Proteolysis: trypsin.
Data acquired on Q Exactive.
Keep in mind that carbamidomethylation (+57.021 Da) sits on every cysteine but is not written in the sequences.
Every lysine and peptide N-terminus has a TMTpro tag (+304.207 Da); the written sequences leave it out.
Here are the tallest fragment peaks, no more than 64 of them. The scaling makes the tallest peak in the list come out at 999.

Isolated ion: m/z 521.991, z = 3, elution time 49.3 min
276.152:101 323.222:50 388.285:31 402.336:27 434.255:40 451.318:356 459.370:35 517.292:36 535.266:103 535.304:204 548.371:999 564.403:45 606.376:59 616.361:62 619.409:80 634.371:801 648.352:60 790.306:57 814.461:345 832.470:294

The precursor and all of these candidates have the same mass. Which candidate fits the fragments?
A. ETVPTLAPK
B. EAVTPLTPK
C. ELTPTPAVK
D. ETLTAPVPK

A, that is, ETVPTLAPK.

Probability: 99%
Ions assigned:
b1+ 434.255
y1+ 451.318
b2-H2O+ 517.292
b2+ 535.304
y2+ 548.371
a3+ 606.376
b3-H2O+ 616.361
y3+ 619.409
b3+ 634.371
b5-H2O+ 814.461
b5+ 832.470